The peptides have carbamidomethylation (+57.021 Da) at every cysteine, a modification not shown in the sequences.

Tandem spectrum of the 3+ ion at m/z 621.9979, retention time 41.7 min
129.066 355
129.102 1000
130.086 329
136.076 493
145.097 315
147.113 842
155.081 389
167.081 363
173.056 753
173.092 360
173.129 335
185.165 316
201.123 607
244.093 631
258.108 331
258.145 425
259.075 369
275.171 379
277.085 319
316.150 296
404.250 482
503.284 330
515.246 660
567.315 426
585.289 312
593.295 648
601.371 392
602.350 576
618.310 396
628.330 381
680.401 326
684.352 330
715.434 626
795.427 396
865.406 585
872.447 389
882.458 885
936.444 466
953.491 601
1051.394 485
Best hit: TAENVLPSVASDLYSGIK, probability 0.99
Mods: none
Elemental formula: C82H134N20O29
Intensity explained: 46%
Cleavages seen: 10 of 17
Protein match: Methenyltetrahydrofolate cyclohydrolase (COPRO5265_0481, B5Y7U3)
Position in protein: 132-149
Organism: Coprothermobacter proteolyticus
Residues the ladder does not order: T1-A2, E3-V5, P7-V9, S15-I17
Explained peaks: 147.113 is y1; 404.250 is y4; 567.315 is y5; 680.401 is y6; 795.427 is y7; 882.458 is y8; 953.491 is y9; 173.092 is b2; 515.246 is b5; 628.330 is b6; 129.102 is y1-H2O; 130.086 is y1-NH3; 155.081 is b2-H2O; 145.097 is a2; 258.145 is int. SVA; 316.150 is int. SDL; 136.076 is imm Y

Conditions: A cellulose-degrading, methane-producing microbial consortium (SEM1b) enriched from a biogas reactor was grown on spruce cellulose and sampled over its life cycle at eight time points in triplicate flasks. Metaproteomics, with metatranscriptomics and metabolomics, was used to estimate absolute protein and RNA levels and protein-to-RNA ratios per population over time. Experimental condition: organism: SEM1b microbial consortium (Ruminiclostridium thermocellum, Coprothermobacter proteolyticus, Methanothermobacter thermautotrophicus and others); material: cells from culture; medium: spruce cellulose medium; time: 13 h. The protease here was trypsin. MS2 spectra: HCD, acquired on Q Exactive.